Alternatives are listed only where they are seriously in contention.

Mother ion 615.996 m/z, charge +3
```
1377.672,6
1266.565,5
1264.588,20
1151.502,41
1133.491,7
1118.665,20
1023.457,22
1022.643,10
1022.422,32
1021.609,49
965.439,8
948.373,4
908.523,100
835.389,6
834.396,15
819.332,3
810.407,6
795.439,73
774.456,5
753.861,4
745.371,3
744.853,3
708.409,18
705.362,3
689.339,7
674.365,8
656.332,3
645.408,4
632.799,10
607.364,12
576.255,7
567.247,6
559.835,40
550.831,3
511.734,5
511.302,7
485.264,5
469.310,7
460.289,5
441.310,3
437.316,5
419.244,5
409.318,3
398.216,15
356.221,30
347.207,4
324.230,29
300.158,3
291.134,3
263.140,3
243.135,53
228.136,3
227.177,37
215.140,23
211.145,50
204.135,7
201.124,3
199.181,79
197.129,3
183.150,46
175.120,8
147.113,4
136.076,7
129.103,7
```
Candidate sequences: {"IILEIIEGMC(+57.02)YLH(+57.02)GK": "strong, 90%"}
Modifications: carbamidomethylation on C10 and carbamidomethylation on H13; Formula: C83H136N20O23S2; Backbone bonds with an ion: 13 of 14; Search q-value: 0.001
Fragment ions: y1-H2O (129.103) | imm. Y (136.076) | y1 (147.113) | a2 (199.181) | y2 (204.135) | b2 (227.177) | int. IEG (300.158) | int. ILE (356.221) | y3 (398.216) | a4 (441.310) | b4 (469.310) | int. EIIE (485.264) | y4 (511.302) | y8 2+ (511.734) | y9-H2O 2+ (567.247) | y9 2+ (576.255) | y10 2+ (632.799) | y5 (674.365) | y11 2+ (689.339) | y12-H2O 2+ (744.853) | y12 2+ (753.861) | y13 2+ (810.407) | y6 (834.396) | y7 (965.439) | y9-H2O (1133.491) | y9 (1151.502) | y10 (1264.588) | y11 (1377.672)

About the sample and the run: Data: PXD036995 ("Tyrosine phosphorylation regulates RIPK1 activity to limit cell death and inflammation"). Origin (species): Homo sapiens. Experimental condition: strain: HEK293T; material: cells; genotype: overexpression of Flag-tagged human RIPK1; treatment: anti-Flag pull-down of Flag-RIPK1; extract: anti-Flag immunoprecipitate, in-gel tryptic digest. The enzyme used for digestion was trypsin. Note that the data were acquired on Orbitrap Fusion with HCD fragmentation.